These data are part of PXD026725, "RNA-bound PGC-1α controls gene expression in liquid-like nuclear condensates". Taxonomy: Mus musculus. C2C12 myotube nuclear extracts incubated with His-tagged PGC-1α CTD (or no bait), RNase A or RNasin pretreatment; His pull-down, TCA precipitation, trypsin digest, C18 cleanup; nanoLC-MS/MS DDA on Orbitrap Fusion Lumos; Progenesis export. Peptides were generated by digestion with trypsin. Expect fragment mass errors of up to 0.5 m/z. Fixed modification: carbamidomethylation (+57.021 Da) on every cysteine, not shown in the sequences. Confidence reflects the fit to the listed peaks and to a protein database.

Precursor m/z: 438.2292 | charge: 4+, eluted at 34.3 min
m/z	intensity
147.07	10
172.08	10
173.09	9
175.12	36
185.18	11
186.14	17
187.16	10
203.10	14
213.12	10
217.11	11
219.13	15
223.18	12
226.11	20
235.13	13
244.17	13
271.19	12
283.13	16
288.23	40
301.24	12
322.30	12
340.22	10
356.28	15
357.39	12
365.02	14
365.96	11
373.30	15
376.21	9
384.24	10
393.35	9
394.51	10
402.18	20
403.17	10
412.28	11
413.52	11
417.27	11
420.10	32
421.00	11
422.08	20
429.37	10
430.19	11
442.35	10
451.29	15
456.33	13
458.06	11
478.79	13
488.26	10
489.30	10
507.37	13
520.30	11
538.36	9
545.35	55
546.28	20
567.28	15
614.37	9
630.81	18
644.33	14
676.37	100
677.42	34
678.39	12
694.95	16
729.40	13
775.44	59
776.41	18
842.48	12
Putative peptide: VFDKEGNGKVMGAELR (0.99)
PTMs: none
Monoisotopic mass: 1748.8880 Da
Precursor error: -0.1 ppm
Intensity explained: 38%
Source protein: Myosin light chain 6B (Myl6b, Q8CI43)
Residues: 151-166
Organism: Mus musculus
Neutral mass: 1748.888 Da
Order taken from the database: V1-D3, E5-K9, V10-M11
Explained peaks: y1 +R = 175.12, y2 +L = 288.23, y3 +E = 417.27, y4 +A = 488.26, y5 +G = 545.35, y7 +VM = 775.44, y12 2+ = 630.81, y13 2+ +K = 694.95, y2-NH3 = 271.19, a2 = 219.13, y6 or b6 = 676.37, y5 isotope = 546.28, y7 isotope = 776.41